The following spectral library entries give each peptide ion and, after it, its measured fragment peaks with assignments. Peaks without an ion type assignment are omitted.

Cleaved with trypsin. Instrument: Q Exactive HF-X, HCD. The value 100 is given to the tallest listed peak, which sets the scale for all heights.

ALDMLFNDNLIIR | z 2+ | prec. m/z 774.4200
120.082:14[imm(F)]  157.136:39[a(2)]  175.121:44[y(1)]  185.131:31[b(2)]  247.076:15[int(DM)]
288.206:25[y(2)]  300.159:100[b(3)]  401.293:19[y(3)]  431.201:27[b(4)]  628.422:19[y(5)]
743.456:15[y(6)]  857.494:48[y(7)]  1004.564:98[y(8)]  1117.646:26[y(9)]  1118.656:26[y(9) 13C]
Certainty: very likely, 90%

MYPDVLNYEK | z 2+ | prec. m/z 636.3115
104.055:10[imm(M)]  136.077:17[imm(Y)]  147.115:8[y(1)]  267.119:100[a(2)]  295.115:10[b(2)]
312.159:13[int(PDV)]  489.257:66[y(8)++]  553.268:12[y(4)]  666.354:15[y(5)]  765.424:18[y(6)]
880.452:21[y(7)]  977.506:59[y(8)]
Certainty: near certain, 99%

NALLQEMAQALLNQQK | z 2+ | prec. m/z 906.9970
104.055:28[imm(M)]  129.104:29[y(1)-H2O]  130.088:29[y(1)-NH3]  147.115:72[y(1)]  186.090:47[b(2)]
299.175:100[b(3)]  517.280:40[y(4)]  630.370:30[y(5)]  1013.582:32[y(9)]  1144.624:28[y(10)]
1273.670:35[y(11)]  1401.742:29[y(12)]
Certainty: near certain, 99%

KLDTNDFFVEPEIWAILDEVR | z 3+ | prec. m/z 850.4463
102.057:18[imm(E)]  120.082:47[imm(F)]  159.094:55[imm(W)]  175.121:22[y(1)]  199.110:22[int(EP-CO)]
227.105:83[int(EP)]  229.121:11[int(LD)]  247.147:6[int(FV)]  258.127:12[int(WA)]  274.191:28[y(2)]
300.174:7[int(IW)]  338.139:9[int(EPE-H2O)]  340.191:38[b(3)-NH3]  356.150:7[int(EPE)]  371.213:8[int(IWA)]
403.235:26[y(3)]  518.263:54[y(4)]  526.272:8[int(PEIW)]  597.310:12[int(PEIWA)]  631.349:65[y(5)]
670.872:23[y(11)++]  687.340:13[b(6)]  744.434:82[y(6)]  815.472:95[y(7)]  834.410:25[b(7)]
867.930:7[b(14)++]  903.450:7[b(15)++]  981.480:47[b(8)]  1001.553:100[y(8)]  1080.549:36[b(9)]
1114.639:24[y(9)]  1209.593:65[b(10)]  1243.682:8[y(10)]  1340.738:51[y(11)]  1435.692:18[b(12)]
1469.786:7[y(12)]  1548.777:14[b(13)]
Certainty: near certain, 99%